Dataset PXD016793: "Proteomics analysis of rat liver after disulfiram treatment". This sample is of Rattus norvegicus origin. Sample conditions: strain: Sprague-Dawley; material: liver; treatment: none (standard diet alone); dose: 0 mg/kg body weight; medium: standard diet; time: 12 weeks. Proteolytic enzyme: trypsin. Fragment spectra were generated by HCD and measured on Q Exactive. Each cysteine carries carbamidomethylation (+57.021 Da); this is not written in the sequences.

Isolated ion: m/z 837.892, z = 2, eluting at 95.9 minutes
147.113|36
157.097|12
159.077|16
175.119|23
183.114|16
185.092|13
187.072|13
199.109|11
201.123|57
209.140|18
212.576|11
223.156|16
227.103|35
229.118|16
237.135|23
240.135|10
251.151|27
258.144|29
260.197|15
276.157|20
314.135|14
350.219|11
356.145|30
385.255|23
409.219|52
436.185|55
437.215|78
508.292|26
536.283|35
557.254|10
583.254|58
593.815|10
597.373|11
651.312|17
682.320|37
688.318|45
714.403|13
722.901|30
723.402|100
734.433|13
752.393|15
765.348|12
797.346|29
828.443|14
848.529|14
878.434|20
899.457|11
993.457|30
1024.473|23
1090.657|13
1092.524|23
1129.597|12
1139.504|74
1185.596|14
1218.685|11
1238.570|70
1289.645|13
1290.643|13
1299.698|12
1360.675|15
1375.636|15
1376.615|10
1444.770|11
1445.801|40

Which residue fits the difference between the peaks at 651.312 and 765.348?
The difference is 114.036, which corresponds to asparagine (N), residue mass 114.043.

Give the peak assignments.
147.11 (y1); 159.08 (a2); 187.07 (b2); 201.12 (ID-CO internal); 209.14 (HV-CO internal); 223.16 (LH-CO internal); 229.12 (ID internal); 237.14 (HV internal); 251.15 (LH internal); 258.14 (y2-H2O); 276.16 (y2); 350.22 (LHV internal); 409.22 (a4); 436.19 (y3); 437.22 (b4); 536.28 (b5); 583.25 (y4); 651.31 (b6); 682.32 (y5); 688.32 (y11++); 765.35 (b7); 797.35 (y6); 878.43 (b8); 993.46 (b9); 1024.47 (y8); 1092.52 (b10); 1139.50 (y9); 1238.57 (y10); 1375.64 (y11)

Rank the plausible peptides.
GELHVDNIDVFCEK
Est. probability: 0.99

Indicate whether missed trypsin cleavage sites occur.
Missed sites: 0.

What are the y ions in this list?
y1, y2, y3, y4, y5, y6, y8, y9, y10 and y11.

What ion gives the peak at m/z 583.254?
Ion y4 is the peak at m/z 583.254: the last 4 residues (FCEK), charge 1+.